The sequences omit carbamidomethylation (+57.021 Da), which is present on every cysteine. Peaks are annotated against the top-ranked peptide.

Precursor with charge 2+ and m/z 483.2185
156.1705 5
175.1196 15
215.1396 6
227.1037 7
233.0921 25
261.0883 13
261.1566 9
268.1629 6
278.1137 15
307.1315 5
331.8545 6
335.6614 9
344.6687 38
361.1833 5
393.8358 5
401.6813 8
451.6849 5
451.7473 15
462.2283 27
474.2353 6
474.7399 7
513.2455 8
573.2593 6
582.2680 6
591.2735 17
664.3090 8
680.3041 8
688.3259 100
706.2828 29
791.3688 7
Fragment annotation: 175.1196 (y1) | 361.1833 (y3) | 462.2283 (y4) | 591.2735 (y5) | 688.3259 (y6) | 344.6687 (y6++) | 278.1137 (b2) | 573.2593 (y5-H2O) | 335.6614 (y6-H2O++) | 261.0883 (b2-NH3) | 227.1037 (int PE)
Leading candidate: YNPETGER
Confidence: near certain
Modified residues: none; Molecular formula: C40H60N12O16; Monoisotopic mass: 964.4250 Da; Mass error: -2.7 ppm; Protein: succinate dehydrogenase (frdB1, O66828); Organism: Aquifex aeolicus; Precursor neutral mass: 964.422 Da

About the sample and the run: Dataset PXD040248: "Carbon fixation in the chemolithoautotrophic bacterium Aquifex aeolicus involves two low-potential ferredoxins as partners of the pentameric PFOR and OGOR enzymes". The sample is from Aquifex aeolicus. The sample: strain: VF5; material: cells; medium: SME mineral medium with thiosulfate under H2/CO2; time: late exponential phase; extract: total protein extract (5% SDS), S-Trap digestion. Protease for the digest: trypsin. Instrument: Q Exactive (fragmentation by HCD).